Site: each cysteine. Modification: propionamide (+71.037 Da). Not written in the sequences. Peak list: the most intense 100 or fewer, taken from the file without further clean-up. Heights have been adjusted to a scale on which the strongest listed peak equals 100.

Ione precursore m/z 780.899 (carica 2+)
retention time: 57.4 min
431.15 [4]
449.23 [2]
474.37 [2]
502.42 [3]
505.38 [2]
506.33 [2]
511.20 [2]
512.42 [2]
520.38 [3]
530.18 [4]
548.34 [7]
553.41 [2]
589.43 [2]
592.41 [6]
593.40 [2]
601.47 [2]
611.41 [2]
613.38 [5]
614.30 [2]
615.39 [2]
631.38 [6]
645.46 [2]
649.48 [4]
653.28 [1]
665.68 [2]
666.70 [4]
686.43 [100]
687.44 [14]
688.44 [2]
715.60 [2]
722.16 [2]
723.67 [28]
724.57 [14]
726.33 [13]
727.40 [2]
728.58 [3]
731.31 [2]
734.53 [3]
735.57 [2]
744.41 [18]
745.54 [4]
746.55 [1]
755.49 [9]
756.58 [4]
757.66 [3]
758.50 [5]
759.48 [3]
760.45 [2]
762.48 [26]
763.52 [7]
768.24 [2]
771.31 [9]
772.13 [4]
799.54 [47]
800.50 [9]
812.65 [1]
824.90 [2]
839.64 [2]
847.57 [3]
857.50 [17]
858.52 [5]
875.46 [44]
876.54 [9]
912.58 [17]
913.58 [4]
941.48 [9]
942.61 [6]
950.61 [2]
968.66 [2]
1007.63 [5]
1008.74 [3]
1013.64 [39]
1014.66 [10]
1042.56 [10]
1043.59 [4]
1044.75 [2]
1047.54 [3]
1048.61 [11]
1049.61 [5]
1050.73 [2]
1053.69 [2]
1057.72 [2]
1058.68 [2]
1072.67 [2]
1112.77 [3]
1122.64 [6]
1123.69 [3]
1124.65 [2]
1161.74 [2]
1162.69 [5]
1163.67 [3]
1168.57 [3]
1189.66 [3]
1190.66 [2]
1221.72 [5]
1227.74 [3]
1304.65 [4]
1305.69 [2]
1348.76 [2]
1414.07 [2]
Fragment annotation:
  474.37 y_5
  686.43 y_7 +PD
  799.54 y_8 +I
  912.58 y_9 +L
  1013.64 y_10 +T
  1112.77 y_11 +V
  1227.74 y_12 +D
  449.23 b_4
  548.34 b_5 +V
  649.48 b_6 +T
  762.48 b_7 +L
  875.46 b_8 +I
  431.15 b_4-H2O
  631.38 b_6-H2O
  744.41 b_7-H2O
  857.50 b_8-H2O
  520.38 a_5
  847.57 a_8
  687.44 y_7 isotope
  745.54 b_7-H2O isotope
  763.52 b_7 isotope
  800.50 y_8 isotope
  858.52 b_8-H2O isotope
  876.54 b_8 isotope
  913.58 y_9 isotope
  1014.66 y_10 isotope
Candidates, best first:
1. EGFDVTLIPDNAAAK: 0.99
Modifications: none | Formula: C69H109N17O24 | Monoisotopic mass: 1559.7831 Da | Bonds covered: 7 of 14 | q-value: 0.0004 | Order not fixed by the main ion series: E1-F3, P9-D10, N11-K15

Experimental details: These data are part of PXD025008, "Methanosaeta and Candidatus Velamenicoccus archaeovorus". Recorded for this sample: run type: fraction series; organism: Methanosaeta and Candidatus Velamenicoccus archaeovorus (enrichment culture); material: cells; medium: methanogenic medium with limonene as carbon source; extract: 10 000 S pellet (10kS cells); fraction: gel slice 02. Peptides were produced with trypsin as the protease. Fragment spectra were generated by CID and measured on LTQ Orbitrap Velos. The fragment scans are low resolution (about ±0.5 m/z).